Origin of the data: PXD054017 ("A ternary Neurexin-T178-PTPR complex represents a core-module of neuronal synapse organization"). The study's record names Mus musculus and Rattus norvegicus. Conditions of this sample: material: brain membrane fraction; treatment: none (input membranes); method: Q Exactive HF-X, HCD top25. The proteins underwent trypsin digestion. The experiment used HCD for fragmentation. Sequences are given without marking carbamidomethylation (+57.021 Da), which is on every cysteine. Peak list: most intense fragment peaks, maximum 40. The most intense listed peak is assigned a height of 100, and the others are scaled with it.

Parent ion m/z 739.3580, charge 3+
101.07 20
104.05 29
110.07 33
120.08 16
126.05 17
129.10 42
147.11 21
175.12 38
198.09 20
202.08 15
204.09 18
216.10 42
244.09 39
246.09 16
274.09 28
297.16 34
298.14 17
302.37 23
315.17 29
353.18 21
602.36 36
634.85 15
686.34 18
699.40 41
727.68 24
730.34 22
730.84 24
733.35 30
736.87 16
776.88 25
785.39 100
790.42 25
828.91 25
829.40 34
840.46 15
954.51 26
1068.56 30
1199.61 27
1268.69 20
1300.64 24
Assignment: QSVMNSPTATMNNTHSNILR
Confidence in the match: 99%
Modifications: none; Calculated mass: 2215.0474 Da; Share of listed intensity explained: 64%; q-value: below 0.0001; Neutral mass: 2215.052 Da
Labelled peaks:
175.12  y1
602.36  y5
840.46  y7
954.51  y8
1068.56  y9
1199.61  y10
1300.64  y11
686.34  y12²⁺
736.87  y13²⁺
785.39  y14²⁺
828.91  y15²⁺
216.10  b2
315.17  b3
776.88  y14-NH3²⁺
198.09  b2-H2O
297.16  b3-H2O
298.14  b3-NH3
101.07  a1
733.35  p-H2O³⁺
202.08  int NS
246.09  int MN
104.05  immonium M
110.07  immonium H
829.40  y15²⁺ isotope